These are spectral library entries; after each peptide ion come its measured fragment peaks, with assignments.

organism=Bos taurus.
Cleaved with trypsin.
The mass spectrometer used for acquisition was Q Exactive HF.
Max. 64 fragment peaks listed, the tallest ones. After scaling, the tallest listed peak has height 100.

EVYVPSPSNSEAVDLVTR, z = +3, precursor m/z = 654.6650
MZ: 136.075, i: 78, id: imm. Y
MZ: 143.118, i: 21
MZ: 176.191, i: 21
MZ: 201.123, i: 68, id: a2
MZ: 212.965, i: 66
MZ: 229.118, i: 44, id: b2
MZ: 235.144, i: 37
MZ: 303.566, i: 31
MZ: 360.425, i: 24
MZ: 375.233, i: 28, id: y3
MZ: 392.179, i: 52, id: b3
MZ: 488.317, i: 53, id: y4
MZ: 603.345, i: 100, id: y5
MZ: 644.328, i: 59, id: y12++
MZ: 702.418, i: 48, id: y6
MZ: 773.448, i: 78, id: y7
MZ: 902.493, i: 26, id: y8
MZ: 903.516, i: 29
MZ: 1883.068, i: 24
Assignment confidence: 99%

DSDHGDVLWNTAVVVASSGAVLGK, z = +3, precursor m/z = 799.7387
MZ: 169.134, i: 16
MZ: 171.113, i: 15, id: internal AV
MZ: 175.118, i: 32
MZ: 198.087, i: 20, id: internal NT-H2O
MZ: 199.143, i: 20, id: internal VV
MZ: 204.133, i: 37, id: y2
MZ: 208.414, i: 15
MZ: 216.098, i: 25, id: internal NT
MZ: 244.164, i: 23, id: y5++
MZ: 262.086, i: 18
MZ: 262.117, i: 13
MZ: 297.155, i: 15
MZ: 303.567, i: 21
MZ: 317.218, i: 48, id: y3
MZ: 371.237, i: 22
MZ: 507.817, i: 16
MZ: 544.345, i: 21, id: y6
MZ: 598.259, i: 14
MZ: 611.759, i: 83, id: b11-H2O++
MZ: 620.764, i: 52, id: b11++
MZ: 631.379, i: 23, id: y7
MZ: 633.274, i: 18
MZ: 647.278, i: 87, id: b12-H2O++
MZ: 656.786, i: 19
MZ: 705.819, i: 19, id: b13++
MZ: 718.412, i: 100, id: y8
MZ: 719.405, i: 22
MZ: 726.263, i: 22, id: b7
MZ: 755.350, i: 22, id: b14++
MZ: 789.449, i: 71, id: y9
MZ: 805.387, i: 19
MZ: 839.352, i: 68, id: b8
MZ: 888.513, i: 88, id: y10
MZ: 912.467, i: 30
MZ: 987.580, i: 57, id: y11
MZ: 1025.423, i: 48, id: b9
MZ: 1037.477, i: 17
MZ: 1086.646, i: 27, id: y12
MZ: 1132.558, i: 20
MZ: 1139.475, i: 24, id: b10
MZ: 1311.561, i: 37, id: b12
MZ: 1312.583, i: 23
MZ: 1410.646, i: 37, id: b13
MZ: 1855.378, i: 18
MZ: 2450.438, i: 19
Assignment confidence: 99%

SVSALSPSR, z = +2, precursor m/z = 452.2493
MZ: 63.388, i: 3
MZ: 70.066, i: 9, id: imm. P
MZ: 72.081, i: 18, id: imm. V
MZ: 74.060, i: 4
MZ: 84.081, i: 19
MZ: 86.097, i: 100, id: imm. L/I
MZ: 87.055, i: 4
MZ: 89.939, i: 4
MZ: 102.055, i: 9
MZ: 110.072, i: 21
MZ: 120.081, i: 3
MZ: 129.102, i: 26
MZ: 130.086, i: 9
MZ: 136.076, i: 14
MZ: 139.430, i: 4
MZ: 147.113, i: 22
MZ: 157.133, i: 4
MZ: 159.113, i: 57, id: a2
MZ: 173.092, i: 4
MZ: 175.119, i: 13, id: y1
MZ: 187.108, i: 23, id: b2
MZ: 201.085, i: 4
MZ: 202.652, i: 3
MZ: 209.140, i: 9
MZ: 212.961, i: 9
MZ: 213.160, i: 4
MZ: 215.139, i: 11
MZ: 237.134, i: 8
MZ: 243.134, i: 6
MZ: 291.168, i: 5
MZ: 303.542, i: 3
MZ: 312.155, i: 5
MZ: 340.149, i: 4
MZ: 359.202, i: 5, id: y3
MZ: 434.204, i: 4
MZ: 446.233, i: 11, id: y4
MZ: 480.212, i: 6
MZ: 545.301, i: 11, id: b6
MZ: 559.319, i: 7, id: y5
MZ: 630.355, i: 8, id: y6
MZ: 643.283, i: 4
MZ: 662.331, i: 10
MZ: 666.350, i: 4
MZ: 703.405, i: 4
MZ: 717.384, i: 22, id: y7
MZ: 791.373, i: 10
MZ: 939.119, i: 4
MZ: 939.315, i: 4
Assignment confidence: 99%